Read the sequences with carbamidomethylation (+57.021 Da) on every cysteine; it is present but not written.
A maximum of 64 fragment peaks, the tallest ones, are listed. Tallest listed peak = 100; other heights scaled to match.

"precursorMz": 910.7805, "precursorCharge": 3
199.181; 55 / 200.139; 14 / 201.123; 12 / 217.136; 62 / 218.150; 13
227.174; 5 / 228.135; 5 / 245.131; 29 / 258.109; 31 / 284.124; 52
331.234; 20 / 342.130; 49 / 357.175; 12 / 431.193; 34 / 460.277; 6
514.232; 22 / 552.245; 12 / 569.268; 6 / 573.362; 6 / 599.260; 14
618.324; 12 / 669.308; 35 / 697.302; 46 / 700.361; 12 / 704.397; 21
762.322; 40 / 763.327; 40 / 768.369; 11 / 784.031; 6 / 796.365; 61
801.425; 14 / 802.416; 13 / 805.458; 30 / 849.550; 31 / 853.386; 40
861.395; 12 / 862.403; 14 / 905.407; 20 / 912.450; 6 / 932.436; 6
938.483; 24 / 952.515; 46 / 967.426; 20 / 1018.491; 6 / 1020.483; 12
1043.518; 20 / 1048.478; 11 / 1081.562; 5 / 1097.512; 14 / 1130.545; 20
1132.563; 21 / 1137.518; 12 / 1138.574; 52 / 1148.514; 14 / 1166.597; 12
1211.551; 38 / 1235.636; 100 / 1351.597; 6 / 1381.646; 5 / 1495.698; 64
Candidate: LMEGEHVGPFNLGNPGEFTMLELAK [firm]
PTMs: none | Elemental formula: C122H188N30O37S2 | Intensity explained: 56% | Bond coverage: 18 of 24 | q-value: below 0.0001 | Neutral mass: 2729.320 Da | Residues whose order the peaks leave open: L1-M2, E3-G4, E5-H6, P9-F10, L12-G13, A24-K25
Assigned peaks: 218.150 = y2 | 331.234 = y3 | 460.277 = y4 | 573.362 = y5 | 704.397 = y6 | 805.458 = y7 | 952.515 = y8 | 1081.562 = y9 | 1138.574 = y10 | 1235.636 = y11 | 618.324 = y11(2+) | 245.131 = b2 | 431.193 = b4 | 697.302 = b6 | 796.365 = b7 | 853.386 = b8 | 1097.512 = b10 | 1211.551 = b11 | 1381.646 = b13 | 1495.698 = b14 | 200.139 = y2-H2O | 201.123 = y2-NH3 | 932.436 = b9-H2O | 217.136 = a2 | 768.369 = a7 | 228.135 = int NL | 284.124 = int PGE

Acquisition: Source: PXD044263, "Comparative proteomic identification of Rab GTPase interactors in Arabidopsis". The sample material stems from Arabidopsis thaliana. Experimental condition: strain: Col-0; material: roots; treatment: naphthyl acetic acid; dose: 5 µM; time: 3 days after treatment (17 days growth); medium: 0.3x Murashige and Skoog, 1% sucrose, liquid; extract: anti-GFP co-immunoprecipitation of crosslinked microsomes. Digest: trypsin. Acquired on Q Exactive.